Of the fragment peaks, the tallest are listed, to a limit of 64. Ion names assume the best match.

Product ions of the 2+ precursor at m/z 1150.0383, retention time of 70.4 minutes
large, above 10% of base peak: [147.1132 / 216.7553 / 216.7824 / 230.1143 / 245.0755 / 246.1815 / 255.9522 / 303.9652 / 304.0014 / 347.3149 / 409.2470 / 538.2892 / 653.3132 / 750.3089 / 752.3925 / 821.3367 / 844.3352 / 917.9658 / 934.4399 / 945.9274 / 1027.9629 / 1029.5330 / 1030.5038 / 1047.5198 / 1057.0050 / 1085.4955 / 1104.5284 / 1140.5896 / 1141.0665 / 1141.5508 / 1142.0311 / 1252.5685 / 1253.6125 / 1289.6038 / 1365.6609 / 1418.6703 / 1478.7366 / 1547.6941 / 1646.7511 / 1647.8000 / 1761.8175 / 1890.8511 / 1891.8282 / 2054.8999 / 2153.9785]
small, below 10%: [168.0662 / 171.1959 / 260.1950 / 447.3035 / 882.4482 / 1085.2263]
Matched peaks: {"y1": 147.1132, "int DE": 245.0755, "y2": 246.1815, "y3": 409.2470, "y4": 538.2892, "y5": 653.3132, "b6": 750.3089, "y6": 752.3925, "b7": 821.3367, "y16++": 917.9658, "b8": 934.4399, "b17++": 945.9274, "b9-NH3": 1030.5038, "b9": 1047.5198, "y18++": 1057.0050, "b10": 1104.5284, "y11": 1252.5685, "b12": 1289.6038, "y12": 1365.6609, "b13": 1418.6703, "y13": 1478.7366, "b14": 1547.6941, "b15": 1646.7511, "b16": 1761.8175, "b17": 1890.8511}
First choice: ADYDREALLGGQEEVDEYVK - 99%
Mods: none; Calculated monoisotopic mass: 2298.0652 Da; Precursor mass error: -1.4 ppm; Bond coverage: 15 of 19; Neutral mass: 2298.062 Da; Stretches of unproven order: A1-D2, Y3-D4, R5-E6, G11-Q12

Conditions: The sample was taken from Bos taurus. Recorded for this sample: material: testes parenchyma. Digestion protease: trypsin. Recorded with HCD fragmentation (instrument: Q Exactive).